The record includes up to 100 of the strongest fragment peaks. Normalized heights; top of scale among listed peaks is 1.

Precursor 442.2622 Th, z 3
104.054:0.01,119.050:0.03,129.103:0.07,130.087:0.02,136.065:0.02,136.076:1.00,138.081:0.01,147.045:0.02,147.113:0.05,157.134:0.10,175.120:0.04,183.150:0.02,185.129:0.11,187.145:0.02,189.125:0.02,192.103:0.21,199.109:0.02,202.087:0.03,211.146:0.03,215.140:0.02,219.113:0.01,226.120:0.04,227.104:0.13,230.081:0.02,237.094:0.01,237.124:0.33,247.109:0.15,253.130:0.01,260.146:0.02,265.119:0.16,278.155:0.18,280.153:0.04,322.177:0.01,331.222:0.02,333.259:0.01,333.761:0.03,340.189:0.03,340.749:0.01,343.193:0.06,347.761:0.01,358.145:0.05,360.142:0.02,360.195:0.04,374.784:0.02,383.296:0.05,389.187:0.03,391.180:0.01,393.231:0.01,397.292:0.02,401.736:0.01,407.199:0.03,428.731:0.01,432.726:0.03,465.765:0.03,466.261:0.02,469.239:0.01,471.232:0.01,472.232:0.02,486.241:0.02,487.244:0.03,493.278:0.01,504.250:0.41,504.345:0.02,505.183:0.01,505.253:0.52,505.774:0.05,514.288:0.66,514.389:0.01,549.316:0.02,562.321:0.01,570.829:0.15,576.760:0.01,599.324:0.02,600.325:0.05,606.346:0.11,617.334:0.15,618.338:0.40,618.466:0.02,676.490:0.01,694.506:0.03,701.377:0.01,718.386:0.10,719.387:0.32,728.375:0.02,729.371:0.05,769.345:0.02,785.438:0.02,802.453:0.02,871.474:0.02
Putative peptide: LAIPQLTQERR
Confidence: very strong, 99%
Other possibilities: none in contention
Calculated monoisotopic mass: 1323.7623 Da; Error: +1.9 ppm; Residues whose order the peaks leave open: L6-E9
Peak identities: 514.29 (y8++); 570.83 (y9++); 185.13 (b2); 606.35 (y10++); 157.13 (a2); 343.19 (y8+++); 505.77 (y8-NH3++); 175.12 (y1); 465.77 (y7++); 785.44 (y6-NH3); 802.45 (y6); 331.22 (y2); 401.74 (y6++); 562.32 (y9-NH3++)
Apparently also in the isolation window: YTLPEMK, charge 2, m/z 441.23; its peaks: 147.11 (y1); 265.12 (b2); 278.16 (y2); 407.20 (y3); 504.25 (y4); 617.33 (y5); 718.39 (y6)

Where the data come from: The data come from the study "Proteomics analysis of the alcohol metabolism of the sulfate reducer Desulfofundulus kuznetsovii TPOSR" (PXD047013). The sample was obtained from Desulfofundulus sp. TPOSR. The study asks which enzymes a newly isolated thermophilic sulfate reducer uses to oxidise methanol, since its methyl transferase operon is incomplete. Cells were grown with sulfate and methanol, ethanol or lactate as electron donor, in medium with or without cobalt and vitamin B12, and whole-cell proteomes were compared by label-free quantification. Recorded for this sample: strain: TPOSR (DSM 110707); genome: GCF_011393055.1; material: cells; treatment: lactate (20 mM) as electron donor; time: mid-exponential phase. Proteolytic enzyme: trypsin. MS2 spectra: HCD, acquired on Orbitrap Exploris 480.